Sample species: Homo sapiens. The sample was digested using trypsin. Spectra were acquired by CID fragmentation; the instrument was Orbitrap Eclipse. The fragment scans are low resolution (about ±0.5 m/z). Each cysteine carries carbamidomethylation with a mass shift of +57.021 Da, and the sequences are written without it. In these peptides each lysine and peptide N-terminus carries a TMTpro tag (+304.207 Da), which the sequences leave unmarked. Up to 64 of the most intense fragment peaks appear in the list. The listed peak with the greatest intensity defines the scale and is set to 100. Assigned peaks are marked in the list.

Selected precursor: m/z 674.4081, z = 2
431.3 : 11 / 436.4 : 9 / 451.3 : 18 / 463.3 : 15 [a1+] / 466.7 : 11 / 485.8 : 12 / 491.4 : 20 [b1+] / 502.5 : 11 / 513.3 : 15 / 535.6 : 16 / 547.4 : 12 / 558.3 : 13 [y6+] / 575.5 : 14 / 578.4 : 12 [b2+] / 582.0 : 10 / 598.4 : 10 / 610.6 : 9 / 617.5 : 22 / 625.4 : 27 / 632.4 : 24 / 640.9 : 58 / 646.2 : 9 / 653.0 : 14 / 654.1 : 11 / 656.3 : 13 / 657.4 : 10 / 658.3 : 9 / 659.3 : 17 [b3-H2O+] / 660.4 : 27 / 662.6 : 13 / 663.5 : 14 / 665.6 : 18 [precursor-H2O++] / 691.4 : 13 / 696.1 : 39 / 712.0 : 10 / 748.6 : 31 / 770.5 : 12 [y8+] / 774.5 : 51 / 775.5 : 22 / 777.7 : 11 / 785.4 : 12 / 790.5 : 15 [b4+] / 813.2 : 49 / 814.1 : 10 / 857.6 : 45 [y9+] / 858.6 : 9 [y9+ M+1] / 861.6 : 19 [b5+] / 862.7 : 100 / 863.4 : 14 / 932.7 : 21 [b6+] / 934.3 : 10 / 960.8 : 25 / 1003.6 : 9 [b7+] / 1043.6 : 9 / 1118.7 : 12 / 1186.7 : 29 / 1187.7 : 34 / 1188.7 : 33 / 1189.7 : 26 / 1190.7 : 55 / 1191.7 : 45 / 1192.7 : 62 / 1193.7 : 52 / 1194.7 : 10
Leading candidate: WSVLAAAGLR
Confidence in the match: probable
Formula: C56[13C]7H103N15[15N]2O15 | Theoretical neutral mass: 1346.7995 Da | Precursor error: +1.6 ppm | Intensity explained: 16% | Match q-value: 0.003 | Taxon: Homo sapiens | Measured neutral mass: 1346.802 Da